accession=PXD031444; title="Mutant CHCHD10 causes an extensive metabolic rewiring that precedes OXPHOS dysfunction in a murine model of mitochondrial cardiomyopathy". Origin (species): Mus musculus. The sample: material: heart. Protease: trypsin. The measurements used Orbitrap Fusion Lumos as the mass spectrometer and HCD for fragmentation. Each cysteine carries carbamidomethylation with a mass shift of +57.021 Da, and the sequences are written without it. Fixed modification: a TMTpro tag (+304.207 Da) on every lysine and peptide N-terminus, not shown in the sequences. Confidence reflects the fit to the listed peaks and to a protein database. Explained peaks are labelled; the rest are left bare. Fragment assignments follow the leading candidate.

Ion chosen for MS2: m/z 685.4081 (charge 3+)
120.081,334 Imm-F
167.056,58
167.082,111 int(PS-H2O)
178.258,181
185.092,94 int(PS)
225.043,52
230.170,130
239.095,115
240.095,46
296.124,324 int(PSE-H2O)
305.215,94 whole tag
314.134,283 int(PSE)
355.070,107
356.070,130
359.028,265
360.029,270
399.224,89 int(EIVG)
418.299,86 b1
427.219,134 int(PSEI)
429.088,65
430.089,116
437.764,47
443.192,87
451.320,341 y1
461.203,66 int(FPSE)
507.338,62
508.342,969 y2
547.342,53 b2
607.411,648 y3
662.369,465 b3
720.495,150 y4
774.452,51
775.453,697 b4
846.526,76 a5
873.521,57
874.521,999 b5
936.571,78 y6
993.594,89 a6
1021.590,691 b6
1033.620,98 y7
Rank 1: LEDLVFPSEIVGK, very strong
Modified residues: only the fixed ones
Explained intensity: 79%
Bonds covered: 11 of 12
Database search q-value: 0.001
Taxon: Mus musculus
Peptide ends: one end was not made by the enzyme